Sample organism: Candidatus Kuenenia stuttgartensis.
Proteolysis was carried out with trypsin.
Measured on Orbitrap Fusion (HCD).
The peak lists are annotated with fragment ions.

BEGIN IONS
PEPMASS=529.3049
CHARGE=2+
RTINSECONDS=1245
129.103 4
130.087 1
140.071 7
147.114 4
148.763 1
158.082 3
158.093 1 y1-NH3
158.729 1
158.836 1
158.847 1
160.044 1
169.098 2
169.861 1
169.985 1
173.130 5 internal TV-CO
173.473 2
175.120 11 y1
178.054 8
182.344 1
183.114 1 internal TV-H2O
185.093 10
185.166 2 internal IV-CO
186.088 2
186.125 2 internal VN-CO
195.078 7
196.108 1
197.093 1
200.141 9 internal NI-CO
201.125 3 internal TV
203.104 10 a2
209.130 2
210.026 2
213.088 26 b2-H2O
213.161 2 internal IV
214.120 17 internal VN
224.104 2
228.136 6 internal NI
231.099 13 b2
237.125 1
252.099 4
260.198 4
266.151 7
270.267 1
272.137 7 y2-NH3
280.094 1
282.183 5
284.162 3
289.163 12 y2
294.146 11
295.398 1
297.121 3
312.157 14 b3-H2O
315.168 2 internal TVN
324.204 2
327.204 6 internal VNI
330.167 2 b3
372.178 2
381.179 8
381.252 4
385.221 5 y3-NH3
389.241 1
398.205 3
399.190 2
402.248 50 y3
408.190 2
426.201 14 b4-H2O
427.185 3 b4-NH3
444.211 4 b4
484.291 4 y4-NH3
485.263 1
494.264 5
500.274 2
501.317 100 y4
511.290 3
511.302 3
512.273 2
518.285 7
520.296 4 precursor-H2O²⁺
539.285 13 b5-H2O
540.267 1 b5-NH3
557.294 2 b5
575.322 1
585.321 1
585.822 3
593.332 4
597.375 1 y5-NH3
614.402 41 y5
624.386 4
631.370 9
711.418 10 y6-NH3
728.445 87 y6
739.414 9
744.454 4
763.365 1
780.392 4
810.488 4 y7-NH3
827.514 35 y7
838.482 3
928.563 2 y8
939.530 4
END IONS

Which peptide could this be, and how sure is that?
{"ETVNIVLNR": "99%"}

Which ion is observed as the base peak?
At m/z 501.317: y4, corresponding to the last 4 residues (VLNR), charge 1+.

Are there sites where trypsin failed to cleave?
None were missed.